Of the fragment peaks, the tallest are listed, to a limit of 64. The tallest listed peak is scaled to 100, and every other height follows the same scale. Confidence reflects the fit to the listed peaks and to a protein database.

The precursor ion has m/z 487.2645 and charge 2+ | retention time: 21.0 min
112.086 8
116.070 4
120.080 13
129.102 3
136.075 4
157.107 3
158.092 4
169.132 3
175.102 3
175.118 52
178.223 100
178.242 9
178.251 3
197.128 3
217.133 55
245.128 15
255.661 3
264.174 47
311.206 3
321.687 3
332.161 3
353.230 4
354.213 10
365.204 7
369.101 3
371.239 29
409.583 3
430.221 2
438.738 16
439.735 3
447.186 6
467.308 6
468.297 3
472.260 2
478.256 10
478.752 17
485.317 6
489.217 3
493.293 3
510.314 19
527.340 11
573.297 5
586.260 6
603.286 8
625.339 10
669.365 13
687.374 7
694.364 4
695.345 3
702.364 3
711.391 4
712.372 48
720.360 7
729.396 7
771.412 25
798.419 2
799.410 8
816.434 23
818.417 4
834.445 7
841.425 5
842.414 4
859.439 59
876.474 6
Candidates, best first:
1. PFSDRPVR (confidence 99%)
Chemical formula: C43H68N14O12
Precursor mass error: +0.3 ppm
Bond coverage: 6 of 7
Neutral mass: 972.514 Da
Order taken from the database: P6-V7
Fragment ions: 112.086 [R-NH3 immonium]; 120.080 [F immonium]; 157.107 [y1-H2O]; 158.092 [y1-NH3]; 169.132 [internal-PV-CO]; 175.118 [y1]; 197.128 [internal-PV]; 217.133 [a2]; 245.128 [b2]; 255.661 [y4-NH3^2]; 264.174 [y4^2]; 321.687 [y5^2]; 332.161 [b3]; 353.230 [y3-H2O]; 354.213 [y3-NH3]; 365.204 [y6^2]; 371.239 [y3]; 430.221 [y7-NH3^2]; 438.738 [y7^2]; 447.186 [b4]; 478.256 [precursor-H2O^2]; 478.752 [precursor-NH3^2]; 510.314 [y4-NH3]; 527.340 [y4]; 586.260 [b5-NH3]; 603.286 [b5]; 625.339 [y5-NH3]; 711.391 [y6-H2O]; 712.372 [y6-NH3]; 729.396 [y6]; 771.412 [a7]; 799.410 [b7]; 859.439 [y7-NH3]; 876.474 [y7]

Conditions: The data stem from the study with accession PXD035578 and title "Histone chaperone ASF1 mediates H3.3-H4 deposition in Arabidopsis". The sample is from Arabidopsis thaliana. Conditions of this sample: strain: Col-0; method: IP-MS, 140 min gradient, Orbitrap. Protein digestion was performed with trypsin. Peptide fragmentation: HCD.